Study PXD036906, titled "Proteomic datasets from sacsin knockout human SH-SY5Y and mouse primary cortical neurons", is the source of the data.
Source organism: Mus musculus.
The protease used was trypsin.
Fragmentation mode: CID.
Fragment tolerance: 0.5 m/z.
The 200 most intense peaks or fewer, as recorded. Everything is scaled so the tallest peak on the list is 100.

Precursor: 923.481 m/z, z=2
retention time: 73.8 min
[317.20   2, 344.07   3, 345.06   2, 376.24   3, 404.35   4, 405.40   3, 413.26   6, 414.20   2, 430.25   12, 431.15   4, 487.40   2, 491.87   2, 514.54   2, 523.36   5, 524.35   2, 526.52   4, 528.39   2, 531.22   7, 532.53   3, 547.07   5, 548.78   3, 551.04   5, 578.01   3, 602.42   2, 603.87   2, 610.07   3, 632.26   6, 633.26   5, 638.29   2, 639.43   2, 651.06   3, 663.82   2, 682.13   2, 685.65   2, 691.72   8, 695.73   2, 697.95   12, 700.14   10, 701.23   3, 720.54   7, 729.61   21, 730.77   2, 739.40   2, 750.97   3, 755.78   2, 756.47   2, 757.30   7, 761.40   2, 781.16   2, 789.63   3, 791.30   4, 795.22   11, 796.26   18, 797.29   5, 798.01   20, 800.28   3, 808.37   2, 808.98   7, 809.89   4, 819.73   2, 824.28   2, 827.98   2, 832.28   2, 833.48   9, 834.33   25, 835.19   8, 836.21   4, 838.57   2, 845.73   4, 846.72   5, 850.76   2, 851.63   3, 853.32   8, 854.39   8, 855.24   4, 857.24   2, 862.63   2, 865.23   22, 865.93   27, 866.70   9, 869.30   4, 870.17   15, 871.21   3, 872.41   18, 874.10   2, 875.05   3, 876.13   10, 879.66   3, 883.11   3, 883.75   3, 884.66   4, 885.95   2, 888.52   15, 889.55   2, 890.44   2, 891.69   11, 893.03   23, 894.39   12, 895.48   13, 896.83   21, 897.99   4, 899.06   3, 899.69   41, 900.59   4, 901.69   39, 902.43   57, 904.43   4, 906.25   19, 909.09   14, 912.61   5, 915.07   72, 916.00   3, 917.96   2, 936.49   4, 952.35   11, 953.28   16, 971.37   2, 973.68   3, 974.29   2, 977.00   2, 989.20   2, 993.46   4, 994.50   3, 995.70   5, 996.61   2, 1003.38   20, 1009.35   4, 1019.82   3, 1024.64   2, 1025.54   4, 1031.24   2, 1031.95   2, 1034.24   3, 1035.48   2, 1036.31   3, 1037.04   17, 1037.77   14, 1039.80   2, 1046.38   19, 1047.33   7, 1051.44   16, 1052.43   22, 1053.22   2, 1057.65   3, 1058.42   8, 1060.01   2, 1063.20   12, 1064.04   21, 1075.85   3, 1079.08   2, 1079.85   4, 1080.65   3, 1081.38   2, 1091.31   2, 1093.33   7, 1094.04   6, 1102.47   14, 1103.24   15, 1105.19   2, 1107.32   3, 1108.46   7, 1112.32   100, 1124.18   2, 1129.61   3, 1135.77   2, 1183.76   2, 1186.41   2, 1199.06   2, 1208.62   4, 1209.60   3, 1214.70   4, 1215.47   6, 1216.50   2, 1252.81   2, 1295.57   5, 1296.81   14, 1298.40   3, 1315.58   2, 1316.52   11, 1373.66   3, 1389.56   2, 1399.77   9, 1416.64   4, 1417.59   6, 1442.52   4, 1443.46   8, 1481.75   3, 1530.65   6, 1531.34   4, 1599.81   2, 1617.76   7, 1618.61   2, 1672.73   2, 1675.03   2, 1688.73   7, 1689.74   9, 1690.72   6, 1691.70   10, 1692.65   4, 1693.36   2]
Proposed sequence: [TMT6plex]-SSFSTNVVYTTPGTR, 90%
Elemental formula: C78[13C]4H129N20[15N]O27
Theoretical neutral mass: 1844.9471 Da
Bonds covered: 10 of 14
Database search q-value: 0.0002
Protein's organism: Mus musculus
Neutral mass: 1844.947 Da
Fragment annotation: 317.20 -> b1+; 376.24 -> a2+; 404.35 -> b2+; 413.26 -> y4-NH3+; 414.20 -> y4-NH3+ M+1; 430.25 -> y4+; 431.15 -> y4+ M+1; 523.36 -> a3+; 531.22 -> y5+; 632.26 -> y6+; 638.29 -> b4+; 795.22 -> y7+; 853.32 -> b6+; 894.39 -> y8+; 952.35 -> b7+; 993.46 -> y9+; 1051.44 -> b8+; 1208.62 -> y11+; 1209.60 -> y11+ M+1; 1214.70 -> b9+; 1295.57 -> y12+; 1315.58 -> b10+; 1399.77 -> b11-NH3+; 1416.64 -> b11+